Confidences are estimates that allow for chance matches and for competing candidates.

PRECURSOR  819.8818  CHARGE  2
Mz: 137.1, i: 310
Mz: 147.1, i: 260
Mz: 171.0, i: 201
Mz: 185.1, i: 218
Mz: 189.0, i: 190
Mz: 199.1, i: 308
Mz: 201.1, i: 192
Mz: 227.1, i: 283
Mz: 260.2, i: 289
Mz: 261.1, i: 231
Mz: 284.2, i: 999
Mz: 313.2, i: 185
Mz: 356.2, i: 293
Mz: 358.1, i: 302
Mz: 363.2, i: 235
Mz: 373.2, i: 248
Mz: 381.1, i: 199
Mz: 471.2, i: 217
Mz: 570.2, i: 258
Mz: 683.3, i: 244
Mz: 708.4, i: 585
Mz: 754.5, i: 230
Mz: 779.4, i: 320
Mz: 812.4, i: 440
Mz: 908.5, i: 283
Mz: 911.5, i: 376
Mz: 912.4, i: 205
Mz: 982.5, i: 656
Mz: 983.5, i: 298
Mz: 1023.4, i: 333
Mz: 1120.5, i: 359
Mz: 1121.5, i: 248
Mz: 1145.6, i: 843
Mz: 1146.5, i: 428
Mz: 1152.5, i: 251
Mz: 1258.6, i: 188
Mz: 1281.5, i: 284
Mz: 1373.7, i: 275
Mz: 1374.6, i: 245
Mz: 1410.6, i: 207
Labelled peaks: 185.1 = y1; 284.2 = y2; 708.4 = y6; 779.4 = y7; 908.5 = y8; 1023.4 = y9; 1152.5 = y10; 1281.5 = y11; 1410.6 = y12; 754.5 = y13^2+; 358.1 = b3; 201.1 = a2; 381.1 = y3-H2O or y7-H2O^2+
Peptide matches:
#1 MPEEEDEAPVLDVR(+10): 0.99
Mods: a heavy SILAC label on R14; Share of listed intensity explained: 35%; Bond coverage: 10 of 13; Protein: REST corepressor 1 (RCOR1, Q9UKL0); Protein positions: 467-480; Measured neutral mass: 1637.749 Da; Order not shown by the fragments: P9-D12

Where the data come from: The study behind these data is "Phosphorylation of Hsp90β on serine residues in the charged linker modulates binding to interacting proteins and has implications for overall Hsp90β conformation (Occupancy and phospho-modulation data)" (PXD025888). The analysed material came from Homo sapiens. Instrument used: Orbitrap Fusion. MS2 resolution: low (0.5 m/z tolerance).